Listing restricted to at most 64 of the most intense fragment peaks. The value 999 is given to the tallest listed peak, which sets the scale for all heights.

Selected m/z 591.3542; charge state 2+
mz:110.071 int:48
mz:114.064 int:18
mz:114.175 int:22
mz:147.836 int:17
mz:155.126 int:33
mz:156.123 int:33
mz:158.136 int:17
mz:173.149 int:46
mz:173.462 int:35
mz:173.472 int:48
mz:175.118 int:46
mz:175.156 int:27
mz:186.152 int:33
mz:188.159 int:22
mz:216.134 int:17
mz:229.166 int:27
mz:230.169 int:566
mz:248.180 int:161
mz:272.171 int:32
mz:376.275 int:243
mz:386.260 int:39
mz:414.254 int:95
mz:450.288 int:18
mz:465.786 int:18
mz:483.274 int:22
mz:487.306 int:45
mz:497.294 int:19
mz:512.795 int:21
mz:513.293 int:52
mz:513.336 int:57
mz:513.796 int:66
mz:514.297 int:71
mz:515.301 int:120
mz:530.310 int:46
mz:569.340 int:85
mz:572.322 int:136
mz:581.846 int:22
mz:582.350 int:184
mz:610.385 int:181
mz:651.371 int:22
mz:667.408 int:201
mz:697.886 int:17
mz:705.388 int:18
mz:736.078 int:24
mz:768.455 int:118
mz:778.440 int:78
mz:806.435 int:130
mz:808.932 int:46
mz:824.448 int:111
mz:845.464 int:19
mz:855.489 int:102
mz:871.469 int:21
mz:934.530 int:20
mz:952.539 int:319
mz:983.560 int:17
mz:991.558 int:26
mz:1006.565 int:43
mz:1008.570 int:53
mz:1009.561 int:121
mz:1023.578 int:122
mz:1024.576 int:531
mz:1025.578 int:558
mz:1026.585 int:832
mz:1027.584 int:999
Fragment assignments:
110.07: imm. H
230.17: cleaved tag
376.28: y1
386.26: a2
414.25: b2
487.31: a3
497.29: b3-H2O
513.34: y2
515.30: b3
572.32: b4
582.35: precursor-H2O++
610.39: y3
651.37: b5-H2O
667.41: y4
768.46: y5
778.44: a6
806.44: b6
855.49: y6
Proposed sequence: (tmt)-PSTGPHK(tmt)
Probability: 99%
Mods: a TMT 6/10/11-plex tag on the N-terminus and a TMT 6/10/11-plex tag on K7
Elemental formula: C47[13C]8H90N12[15N]2O14
Monoisotopic mass: 1180.6970 Da
Bond coverage: 6 of 6
Protein match: 40S ribosomal protein S4 (CTHT_0012920, G0S1A6)
Species: Chaetomium thermophilum
Residues whose order the peaks leave open: none

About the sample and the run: Taxonomy: Thermochaetoides thermophila. The sample: strain: CGMCC 3.17990; material: mycelium; medium: CCM medium; time: 3 days growth; temperature: 30, 50 and 55 °C mixed in one TMT set; fraction: 11. Protease: trypsin. Mass spectrometer: Q Exactive Plus. Fragmentation method: HCD.